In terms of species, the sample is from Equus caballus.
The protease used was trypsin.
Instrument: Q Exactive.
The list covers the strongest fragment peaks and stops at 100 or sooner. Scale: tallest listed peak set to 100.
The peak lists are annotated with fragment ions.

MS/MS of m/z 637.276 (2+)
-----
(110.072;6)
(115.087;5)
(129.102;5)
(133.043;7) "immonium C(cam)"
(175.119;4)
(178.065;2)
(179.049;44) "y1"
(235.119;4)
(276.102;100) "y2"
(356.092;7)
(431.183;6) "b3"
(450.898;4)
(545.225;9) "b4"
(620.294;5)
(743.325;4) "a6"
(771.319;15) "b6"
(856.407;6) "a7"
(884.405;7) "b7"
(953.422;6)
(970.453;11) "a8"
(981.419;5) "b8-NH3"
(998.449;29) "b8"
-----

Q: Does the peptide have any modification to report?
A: Yes, as follows: carbamidomethylation on C2 and carbamidomethylation on C10.

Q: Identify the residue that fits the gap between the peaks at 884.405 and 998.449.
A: The spacing comes out at 114.044. That corresponds to asparagine (N), residue mass 114.043.

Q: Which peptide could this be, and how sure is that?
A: NC[Carbamidomethyl]RNPELNPC[Carbamidomethyl]
Estimated confidence: 99%

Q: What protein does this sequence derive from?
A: Thrombospondin-4 (THBS4, F7E0P3), residues 423 to 432.